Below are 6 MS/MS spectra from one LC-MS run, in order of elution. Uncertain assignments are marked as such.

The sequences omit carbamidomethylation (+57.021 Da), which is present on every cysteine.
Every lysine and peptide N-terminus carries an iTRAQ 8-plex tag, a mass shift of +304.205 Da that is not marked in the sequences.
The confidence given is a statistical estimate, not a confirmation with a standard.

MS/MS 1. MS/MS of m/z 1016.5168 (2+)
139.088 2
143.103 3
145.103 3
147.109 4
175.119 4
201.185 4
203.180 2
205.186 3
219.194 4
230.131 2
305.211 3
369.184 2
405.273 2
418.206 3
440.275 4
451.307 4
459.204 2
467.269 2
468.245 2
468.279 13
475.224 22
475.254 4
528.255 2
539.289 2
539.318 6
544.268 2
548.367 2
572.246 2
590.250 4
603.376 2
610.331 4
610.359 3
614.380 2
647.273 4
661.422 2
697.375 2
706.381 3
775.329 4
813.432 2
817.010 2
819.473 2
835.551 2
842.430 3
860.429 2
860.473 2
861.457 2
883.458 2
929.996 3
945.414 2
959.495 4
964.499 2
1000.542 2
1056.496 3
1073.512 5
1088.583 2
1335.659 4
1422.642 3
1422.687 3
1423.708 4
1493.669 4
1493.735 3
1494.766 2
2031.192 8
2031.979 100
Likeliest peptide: YAASYVQGLQGN[+0.9840]GAGDR
Confidence in the match: 90%
Mods: deamidation on N12; Formula: C80[13C]7H134N25[15N]O30; Neutral mass: 2031.019 Da
Fragment matches:
139.088 2 unassigned
143.103 3 unassigned
145.103 3 unassigned
147.109 4 unassigned
175.119 4 y1
201.185 4 unassigned
203.180 2 unassigned
205.186 3 unassigned
219.194 4 unassigned
230.131 2 unassigned
305.211 3 whole tag
369.184 2 unassigned
405.273 2 unassigned
418.206 3 y4
440.275 4 a1
451.307 4 unassigned
459.204 2 unassigned
467.269 2 unassigned
468.245 2 unassigned
468.279 13 b1
475.224 22 y5
475.254 4 unassigned
528.255 2 y11-H2O^2
539.289 2 unassigned
539.318 6 b2
544.268 2 unassigned
548.367 2 unassigned
572.246 2 y6-H2O
590.250 4 y6
603.376 2 unassigned
610.331 4 unassigned
610.359 3 b3
614.380 2 unassigned
647.273 4 y7
661.422 2 unassigned
697.375 2 b4
706.381 3 unassigned
775.329 4 y8
813.432 2 unassigned
817.010 2 unassigned
819.473 2 unassigned
835.551 2 unassigned
842.430 3 b5-H2O
860.429 2 b5
860.473 2 unassigned
861.457 2 unassigned
883.458 2 unassigned
929.996 3 unassigned
945.414 2 unassigned
959.495 4 unassigned
964.499 2 unassigned
1000.542 2 unassigned
1056.496 3 unassigned
1073.512 5 y11
1088.583 2 unassigned
1335.659 4 unassigned
1422.642 3 y14
1422.687 3 unassigned
1423.708 4 unassigned
1493.669 4 y15
1493.735 3 unassigned
1494.766 2 unassigned
2031.192 8 unassigned
2031.979 100 unassigned

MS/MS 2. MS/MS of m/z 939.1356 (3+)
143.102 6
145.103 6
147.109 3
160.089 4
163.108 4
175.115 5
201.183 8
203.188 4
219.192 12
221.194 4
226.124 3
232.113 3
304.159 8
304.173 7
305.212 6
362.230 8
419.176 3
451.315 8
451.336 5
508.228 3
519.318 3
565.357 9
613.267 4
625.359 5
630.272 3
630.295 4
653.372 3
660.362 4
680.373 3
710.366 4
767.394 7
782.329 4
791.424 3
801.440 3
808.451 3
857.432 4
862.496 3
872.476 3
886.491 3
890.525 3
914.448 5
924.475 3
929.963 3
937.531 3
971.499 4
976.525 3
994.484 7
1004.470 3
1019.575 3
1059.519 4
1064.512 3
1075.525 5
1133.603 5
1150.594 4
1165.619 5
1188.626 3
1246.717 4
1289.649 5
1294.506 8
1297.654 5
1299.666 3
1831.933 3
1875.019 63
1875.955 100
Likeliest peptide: SGGFGGFGSSQSSAFGVADQN[+0.9840]NK
Confidence in the match: 85%
Mods: deamidation on N21; Formula: C107[13C]14H183N33[15N]2O42; From protein: DEAD-box ATP-dependent RNA helicase 53 (Ahy_A07g031452, A0A445C3Y5); Protein's organism: Arachis hypogaea; Neutral mass: 2814.385 Da
Fragment matches:
143.102 6 unassigned
145.103 6 unassigned
147.109 3 unassigned
160.089 4 unassigned
163.108 4 unassigned
175.115 5 unassigned
201.183 8 unassigned
203.188 4 unassigned
219.192 12 unassigned
221.194 4 unassigned
226.124 3 unassigned
232.113 3 unassigned
304.159 8 unassigned
304.173 7 unassigned
305.212 6 whole tag
362.230 8 unassigned
419.176 3 unassigned
451.315 8 y1
451.336 5 unassigned
508.228 3 unassigned
519.318 3 unassigned
565.357 9 y2
613.267 4 unassigned
625.359 5 unassigned
630.272 3 unassigned
630.295 4 unassigned
653.372 3 unassigned
660.362 4 unassigned
680.373 3 y3
710.366 4 b5
767.394 7 b6
782.329 4 unassigned
791.424 3 y4-NH3
801.440 3 unassigned
808.451 3 y4
857.432 4 unassigned
862.496 3 unassigned
872.476 3 unassigned
886.491 3 unassigned
890.525 3 unassigned
914.448 5 b7
924.475 3 unassigned
929.963 3 unassigned
937.531 3 unassigned
971.499 4 b8
976.525 3 unassigned
994.484 7 unassigned
1004.470 3 unassigned
1019.575 3 unassigned
1059.519 4 unassigned
1064.512 3 unassigned
1075.525 5 unassigned
1133.603 5 unassigned
1150.594 4 y8
1165.619 5 unassigned
1188.626 3 unassigned
1246.717 4 unassigned
1289.649 5 unassigned
1294.506 8 unassigned
1297.654 5 y9
1299.666 3 unassigned
1831.933 3 unassigned
1875.019 63 unassigned
1875.955 100 unassigned

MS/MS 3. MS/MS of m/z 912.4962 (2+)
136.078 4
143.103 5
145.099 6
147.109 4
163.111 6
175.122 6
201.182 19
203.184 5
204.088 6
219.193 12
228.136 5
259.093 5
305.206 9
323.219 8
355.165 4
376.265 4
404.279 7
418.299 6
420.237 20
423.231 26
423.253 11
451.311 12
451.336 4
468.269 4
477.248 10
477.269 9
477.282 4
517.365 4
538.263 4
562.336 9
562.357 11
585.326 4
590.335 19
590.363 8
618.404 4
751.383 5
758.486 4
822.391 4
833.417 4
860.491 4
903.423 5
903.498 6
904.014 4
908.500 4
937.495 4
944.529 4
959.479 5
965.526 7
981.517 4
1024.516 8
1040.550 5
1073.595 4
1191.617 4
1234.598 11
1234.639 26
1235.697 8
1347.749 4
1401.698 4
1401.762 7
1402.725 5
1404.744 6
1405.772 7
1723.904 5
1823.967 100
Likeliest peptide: N[+0.9840]GIPLTTAAAAN[+0.9840]FTR
Confidence in the match: 99%
Mods: deamidation on N1 and deamidation on N12; Formula: C73[13C]7H130N21[15N]O26; Neutral mass: 1822.978 Da
Fragment matches:
136.078 4 unassigned
143.103 5 unassigned
145.099 6 unassigned
147.109 4 unassigned
163.111 6 unassigned
175.122 6 y1
201.182 19 unassigned
203.184 5 unassigned
204.088 6 unassigned
219.193 12 unassigned
228.136 5 unassigned
259.093 5 unassigned
305.206 9 unassigned
323.219 8 unassigned
355.165 4 unassigned
376.265 4 unassigned
404.279 7 unassigned
418.299 6 unassigned
420.237 20 b1
423.231 26 y3
423.253 11 unassigned
451.311 12 unassigned
451.336 4 unassigned
468.269 4 unassigned
477.248 10 unassigned
477.269 9 b2
477.282 4 unassigned
517.365 4 unassigned
538.263 4 y4
562.336 9 unassigned
562.357 11 a3
585.326 4 unassigned
590.335 19 b3
590.363 8 unassigned
618.404 4 unassigned
751.383 5 y7
758.486 4 unassigned
822.391 4 unassigned
833.417 4 unassigned
860.491 4 unassigned
903.423 5 unassigned
903.498 6 parent-H2O^2
904.014 4 unassigned
908.500 4 unassigned
937.495 4 unassigned
944.529 4 unassigned
959.479 5 unassigned
965.526 7 unassigned
981.517 4 unassigned
1024.516 8 y10
1040.550 5 unassigned
1073.595 4 b8
1191.617 4 unassigned
1234.598 11 unassigned
1234.639 26 y12
1235.697 8 unassigned
1347.749 4 y13
1401.698 4 unassigned
1401.762 7 b12
1402.725 5 unassigned
1404.744 6 y14
1405.772 7 unassigned
1723.904 5 unassigned
1823.967 100 unassigned

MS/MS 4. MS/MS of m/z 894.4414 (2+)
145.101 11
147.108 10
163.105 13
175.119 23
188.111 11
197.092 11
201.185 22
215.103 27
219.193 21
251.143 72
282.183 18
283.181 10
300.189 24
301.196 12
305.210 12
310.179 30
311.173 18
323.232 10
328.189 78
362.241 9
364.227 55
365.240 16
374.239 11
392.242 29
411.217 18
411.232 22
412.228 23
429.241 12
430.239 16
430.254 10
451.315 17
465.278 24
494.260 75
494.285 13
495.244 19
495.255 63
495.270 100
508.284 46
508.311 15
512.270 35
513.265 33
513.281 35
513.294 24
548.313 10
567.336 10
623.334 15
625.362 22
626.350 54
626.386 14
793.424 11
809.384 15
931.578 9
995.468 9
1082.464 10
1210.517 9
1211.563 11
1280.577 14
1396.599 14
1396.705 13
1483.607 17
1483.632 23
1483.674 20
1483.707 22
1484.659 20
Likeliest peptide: SWGASWGEDGYIR
Confidence in the match: 65%
Neutral mass: 1786.868 Da
Fragment matches:
145.101 11 unassigned
147.108 10 unassigned
163.105 13 unassigned
175.119 23 y1
188.111 11 unassigned
197.092 11 unassigned
201.185 22 unassigned
215.103 27 unassigned
219.193 21 unassigned
251.143 72 unassigned
282.183 18 unassigned
283.181 10 unassigned
300.189 24 unassigned
301.196 12 unassigned
305.210 12 whole tag
310.179 30 unassigned
311.173 18 unassigned
323.232 10 unassigned
328.189 78 unassigned
362.241 9 unassigned
364.227 55 unassigned
365.240 16 unassigned
374.239 11 unassigned
392.242 29 b1
411.217 18 unassigned
411.232 22 unassigned
412.228 23 unassigned
429.241 12 unassigned
430.239 16 unassigned
430.254 10 unassigned
451.315 17 unassigned
465.278 24 unassigned
494.260 75 unassigned
494.285 13 unassigned
495.244 19 unassigned
495.255 63 unassigned
495.270 100 unassigned
508.284 46 y4
508.311 15 unassigned
512.270 35 unassigned
513.265 33 unassigned
513.281 35 unassigned
513.294 24 unassigned
548.313 10 unassigned
567.336 10 unassigned
623.334 15 unassigned
625.362 22 unassigned
626.350 54 unassigned
626.386 14 unassigned
793.424 11 b5
809.384 15 y7
931.578 9 unassigned
995.468 9 y8
1082.464 10 unassigned
1210.517 9 unassigned
1211.563 11 unassigned
1280.577 14 b9
1396.599 14 unassigned
1396.705 13 unassigned
1483.607 17 unassigned
1483.632 23 unassigned
1483.674 20 unassigned
1483.707 22 unassigned
1484.659 20 unassigned

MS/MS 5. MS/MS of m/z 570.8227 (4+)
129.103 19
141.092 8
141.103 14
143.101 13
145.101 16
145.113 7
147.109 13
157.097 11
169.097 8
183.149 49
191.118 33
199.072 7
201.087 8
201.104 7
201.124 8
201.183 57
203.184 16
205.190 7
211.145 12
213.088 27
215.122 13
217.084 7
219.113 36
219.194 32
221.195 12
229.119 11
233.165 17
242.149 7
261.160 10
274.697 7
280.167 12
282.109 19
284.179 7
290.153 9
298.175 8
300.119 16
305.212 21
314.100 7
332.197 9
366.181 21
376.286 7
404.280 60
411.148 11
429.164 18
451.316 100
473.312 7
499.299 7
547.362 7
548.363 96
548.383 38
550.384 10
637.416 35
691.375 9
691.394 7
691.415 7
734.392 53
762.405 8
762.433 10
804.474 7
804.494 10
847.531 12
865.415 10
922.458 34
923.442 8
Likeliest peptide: VSQDMGVEAPIPISVK as its M+2 isotope
Confidence in the match: 80%
Neutral mass: 2279.262 Da (M+2 peak)
Fragment matches:
129.103 19 unassigned
141.092 8 unassigned
141.103 14 unassigned
143.101 13 unassigned
145.101 16 unassigned
145.113 7 unassigned
147.109 13 unassigned
157.097 11 unassigned
169.097 8 unassigned
183.149 49 unassigned
191.118 33 unassigned
199.072 7 unassigned
201.087 8 unassigned
201.104 7 unassigned
201.124 8 unassigned
201.183 57 unassigned
203.184 16 unassigned
205.190 7 unassigned
211.145 12 unassigned
213.088 27 unassigned
215.122 13 unassigned
217.084 7 unassigned
219.113 36 unassigned
219.194 32 unassigned
221.195 12 unassigned
229.119 11 unassigned
233.165 17 unassigned
242.149 7 unassigned
261.160 10 unassigned
274.697 7 unassigned
280.167 12 int PIS-H2O
282.109 19 unassigned
284.179 7 unassigned
290.153 9 unassigned
298.175 8 int PIS
300.119 16 unassigned
305.212 21 whole tag
314.100 7 unassigned
332.197 9 unassigned
366.181 21 unassigned
376.286 7 a1
404.280 60 b1
411.148 11 unassigned
429.164 18 unassigned
451.316 100 y1
473.312 7 unassigned
499.299 7 unassigned
547.362 7 unassigned
548.363 96 unassigned
548.383 38 unassigned
550.384 10 y2
637.416 35 y3
691.375 9 unassigned
691.394 7 unassigned
691.415 7 unassigned
734.392 53 b4
762.405 8 unassigned
762.433 10 unassigned
804.474 7 unassigned
804.494 10 unassigned
847.531 12 unassigned
865.415 10 unassigned
922.458 34 b6
923.442 8 unassigned

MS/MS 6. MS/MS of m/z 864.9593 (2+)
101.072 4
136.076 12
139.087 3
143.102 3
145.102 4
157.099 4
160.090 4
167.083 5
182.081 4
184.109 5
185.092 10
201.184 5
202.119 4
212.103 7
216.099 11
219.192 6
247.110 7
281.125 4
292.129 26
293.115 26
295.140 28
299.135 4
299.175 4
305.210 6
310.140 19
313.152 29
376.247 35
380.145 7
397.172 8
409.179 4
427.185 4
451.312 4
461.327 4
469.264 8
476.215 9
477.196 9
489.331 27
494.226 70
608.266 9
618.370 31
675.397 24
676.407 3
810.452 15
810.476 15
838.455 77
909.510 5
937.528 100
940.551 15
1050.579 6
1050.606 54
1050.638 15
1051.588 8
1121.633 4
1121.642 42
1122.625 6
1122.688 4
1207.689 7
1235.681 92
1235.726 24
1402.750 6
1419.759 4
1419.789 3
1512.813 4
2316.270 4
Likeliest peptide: AIEGYVLANPSQY
Confidence in the match: 75%
Neutral mass: 1727.904 Da
Fragment matches:
101.072 4 Q immonium
136.076 12 Y immonium
139.087 3 unassigned
143.102 3 unassigned
145.102 4 unassigned
157.099 4 unassigned
160.090 4 unassigned
167.083 5 int PS-H2O
182.081 4 y1
184.109 5 int NP-CO
185.092 10 int PS
201.184 5 unassigned
202.119 4 unassigned
212.103 7 int NP
216.099 11 int SQ
219.192 6 unassigned
247.110 7 unassigned
281.125 4 int NPS-H2O
292.129 26 y2-H2O
293.115 26 y2-NH3
295.140 28 int PSQ-H2O
299.135 4 int NPS
299.175 4 unassigned
305.210 6 whole tag
310.140 19 y2
313.152 29 int PSQ
376.247 35 b1
380.145 7 y3-NH3
397.172 8 y3
409.179 4 unassigned
427.185 4 unassigned
451.312 4 unassigned
461.327 4 unassigned
469.264 8 unassigned
476.215 9 y4-H2O
477.196 9 y4-NH3
489.331 27 b2
494.226 70 y4
608.266 9 y5
618.370 31 b3
675.397 24 b4
676.407 3 unassigned
810.452 15 unassigned
810.476 15 unassigned
838.455 77 b5
909.510 5 unassigned
937.528 100 b6
940.551 15 unassigned
1050.579 6 unassigned
1050.606 54 b7
1050.638 15 unassigned
1051.588 8 unassigned
1121.633 4 unassigned
1121.642 42 b8
1122.625 6 unassigned
1122.688 4 unassigned
1207.689 7 a9
1235.681 92 b9
1235.726 24 unassigned
1402.750 6 b11-NH3
1419.759 4 unassigned
1419.789 3 b11
1512.813 4 unassigned
2316.270 4 unassigned

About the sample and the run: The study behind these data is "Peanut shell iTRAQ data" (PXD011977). The origin of the sample is Arachis hypogaea. Recorded for this sample: run type: fraction series; material: shell; extract: high-pH reversed-phase peptide fraction; itraq channels: mixed treatment conditions. The digesting enzyme was trypsin. Measured on TripleTOF 5600.